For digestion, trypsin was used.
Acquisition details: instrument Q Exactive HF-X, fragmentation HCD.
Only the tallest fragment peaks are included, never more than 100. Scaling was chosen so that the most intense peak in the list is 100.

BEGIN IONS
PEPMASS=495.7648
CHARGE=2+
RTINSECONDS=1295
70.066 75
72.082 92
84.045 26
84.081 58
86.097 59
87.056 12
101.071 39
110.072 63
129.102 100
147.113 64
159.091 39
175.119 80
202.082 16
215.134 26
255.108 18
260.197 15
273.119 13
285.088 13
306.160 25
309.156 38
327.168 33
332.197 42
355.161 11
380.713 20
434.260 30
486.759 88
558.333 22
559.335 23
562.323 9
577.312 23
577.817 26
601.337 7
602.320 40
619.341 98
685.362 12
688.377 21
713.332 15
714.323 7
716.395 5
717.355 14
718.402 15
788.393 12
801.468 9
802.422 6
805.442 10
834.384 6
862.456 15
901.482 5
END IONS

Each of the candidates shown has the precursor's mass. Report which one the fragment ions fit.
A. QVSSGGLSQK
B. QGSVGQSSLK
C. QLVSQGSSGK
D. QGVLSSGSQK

It's B: QGSVGQSSLK. Matched b and y ions: 2 for A, 9 for B, 2 for C and 3 for D.

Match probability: 0.99
Annotation: [(72.082, "immonium V"), (84.045, "immonium Q-NH3"), (84.081, "immonium K-NH3"), (86.097, "immonium L/I"), (101.071, "a1"), (129.102, "y1-H2O"), (147.113, "y1"), (255.108, "b3-H2O"), (260.197, "y2"), (273.119, "b3"), (355.161, "b4-NH3"), (434.260, "y4"), (486.759, "prec-H2O 2+"), (562.323, "y5"), (602.320, "y6-NH3"), (619.341, "y6"), (718.402, "y7"), (805.442, "y8"), (862.456, "y9")]